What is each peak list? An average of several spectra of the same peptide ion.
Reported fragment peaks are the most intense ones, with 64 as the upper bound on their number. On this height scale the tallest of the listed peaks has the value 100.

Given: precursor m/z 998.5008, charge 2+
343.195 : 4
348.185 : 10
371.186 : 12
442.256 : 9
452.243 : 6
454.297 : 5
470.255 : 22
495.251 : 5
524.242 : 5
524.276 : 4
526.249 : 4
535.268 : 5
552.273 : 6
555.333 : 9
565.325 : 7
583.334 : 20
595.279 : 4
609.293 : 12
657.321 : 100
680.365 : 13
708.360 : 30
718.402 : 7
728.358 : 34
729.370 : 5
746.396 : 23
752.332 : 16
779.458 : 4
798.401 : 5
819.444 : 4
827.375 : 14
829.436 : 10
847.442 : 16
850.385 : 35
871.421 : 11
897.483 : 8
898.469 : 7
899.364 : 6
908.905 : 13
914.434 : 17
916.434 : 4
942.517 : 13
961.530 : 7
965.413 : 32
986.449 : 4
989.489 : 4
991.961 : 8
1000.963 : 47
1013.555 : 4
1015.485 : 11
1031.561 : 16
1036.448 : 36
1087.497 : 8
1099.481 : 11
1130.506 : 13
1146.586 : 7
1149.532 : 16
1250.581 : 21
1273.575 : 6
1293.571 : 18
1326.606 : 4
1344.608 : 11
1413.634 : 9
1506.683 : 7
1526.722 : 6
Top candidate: EGALVLYTLADPSMAESTK
Reliability: 90%
Close rivals: EGALVLYTLADPSM[+15.9949]AEATK, probability 5%
Modified residues: none | Formula: C87H142N20O31S | Bonds covered: 9 of 18
Ions assigned under the best match: 535.268 y5, 850.385 y8, 965.413 y9, 1036.448 y10, 1149.532 y11, 1250.581 y12, 1413.634 y13, 1526.722 y14, 371.186 b4, 470.255 b5, 583.334 b6, 746.396 b7, 847.442 b8, 1031.561 b10, 1146.586 b11, 452.243 b5-H2O, 565.325 b6-H2O, 829.436 b8-H2O, 942.517 b9-H2O, 1013.555 b10-H2O, 343.195 a4, 442.256 a5, 718.402 a7, 819.444 a8, 989.489 parent-H2O++

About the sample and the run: Species: Zea mays. Precursors were fragmented using CID.